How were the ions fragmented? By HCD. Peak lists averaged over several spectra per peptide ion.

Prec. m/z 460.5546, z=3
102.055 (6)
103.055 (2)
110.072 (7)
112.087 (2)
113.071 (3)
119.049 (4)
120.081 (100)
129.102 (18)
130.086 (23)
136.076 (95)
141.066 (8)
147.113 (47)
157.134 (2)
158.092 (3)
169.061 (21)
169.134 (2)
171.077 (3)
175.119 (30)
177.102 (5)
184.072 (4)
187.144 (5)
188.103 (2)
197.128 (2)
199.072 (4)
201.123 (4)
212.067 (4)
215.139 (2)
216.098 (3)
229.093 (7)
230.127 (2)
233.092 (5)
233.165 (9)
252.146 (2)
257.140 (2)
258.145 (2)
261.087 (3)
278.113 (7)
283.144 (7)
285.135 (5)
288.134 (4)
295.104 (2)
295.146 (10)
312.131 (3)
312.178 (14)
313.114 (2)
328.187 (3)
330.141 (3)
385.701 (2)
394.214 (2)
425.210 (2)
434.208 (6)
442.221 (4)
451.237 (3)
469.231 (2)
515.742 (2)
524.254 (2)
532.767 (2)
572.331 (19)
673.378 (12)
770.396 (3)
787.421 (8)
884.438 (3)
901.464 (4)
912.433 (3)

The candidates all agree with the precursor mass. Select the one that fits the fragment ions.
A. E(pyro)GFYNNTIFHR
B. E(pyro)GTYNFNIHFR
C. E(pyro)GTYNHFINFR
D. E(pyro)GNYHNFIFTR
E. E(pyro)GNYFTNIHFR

A, that is, E(pyro)GFYNNTIFHR. Matched b and y fragment ions: 11 for A, 4 for B, 2 for C, 2 for D and 6 for E.

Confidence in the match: firm, 99%
Fragment matches:
imm H 110.072
imm R-NH3 112.087
imm F 120.081
imm Y 136.076
a2 141.066
y1-NH3 158.092
b2 169.061
y1 175.119
int TI-CO 187.144
int NT-CO 188.103
int TI-H2O 197.128
int TI 215.139
int NT 216.098
int NN 229.093
y3++ 230.127
int FH-CO 257.140
int YN 278.113
int FH 285.135
a3 288.134
int NNT-H2O 312.131
y2 312.178
y5-H2O++ 328.187
int NNT 330.141
y6-NH3++ 385.701
y6++ 394.214
y3-NH3 442.221
y7++ 451.237
y8-NH3++ 524.254
y8++ 532.767
y4 572.331
y5 673.378
y6-NH3 770.396
y6 787.421
y7-NH3 884.438
y7 901.464